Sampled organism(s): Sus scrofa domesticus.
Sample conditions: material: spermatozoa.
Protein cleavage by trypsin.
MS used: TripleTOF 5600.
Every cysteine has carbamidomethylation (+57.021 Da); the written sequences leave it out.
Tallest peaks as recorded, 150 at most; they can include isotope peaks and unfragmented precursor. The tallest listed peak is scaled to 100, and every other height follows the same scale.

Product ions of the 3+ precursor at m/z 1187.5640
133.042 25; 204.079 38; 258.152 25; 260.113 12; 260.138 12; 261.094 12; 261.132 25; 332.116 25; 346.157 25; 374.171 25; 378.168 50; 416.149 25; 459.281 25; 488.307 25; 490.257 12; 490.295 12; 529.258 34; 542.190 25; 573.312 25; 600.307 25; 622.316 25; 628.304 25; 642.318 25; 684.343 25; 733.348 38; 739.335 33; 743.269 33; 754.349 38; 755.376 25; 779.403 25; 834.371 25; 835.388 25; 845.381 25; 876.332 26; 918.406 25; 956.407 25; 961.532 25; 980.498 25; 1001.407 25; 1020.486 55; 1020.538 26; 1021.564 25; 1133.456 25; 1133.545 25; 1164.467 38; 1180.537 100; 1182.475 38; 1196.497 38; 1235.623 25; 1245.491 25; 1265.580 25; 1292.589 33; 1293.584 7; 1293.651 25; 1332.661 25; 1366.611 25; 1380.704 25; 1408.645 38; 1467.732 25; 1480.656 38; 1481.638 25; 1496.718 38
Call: VYDLHGSCSYILAQVCHPQPGDEDFAIVLEK 0.90
Formula: C158H238N40O50S2
Matched intensity: 28%
Cleavages seen: 10 of 30
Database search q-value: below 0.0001
Neutral mass: 3559.670 Da
Stretches of unproven order: V1-D3, L4-H5, G6-Y10, A13-H17, P18-Q19, G21-A26, V28-K31
Peak identities: 133.042 [C(cam) immonium] | 378.168 [b3] | 488.307 [y4] | 600.307 [a5] | 628.304 [b5] | 754.349 [b7-H2O] | 779.403 [y14 2+] | 845.381 [b15-NH3 2+] | 1001.407 [b9-H2O] | 1133.545 [y20 2+] | 1164.467 [b10-H2O] | 1182.475 [b10] | 1235.623 [y11] | 1332.661 [y12] | 1408.645 [b12] | 1480.656 [b26 2+]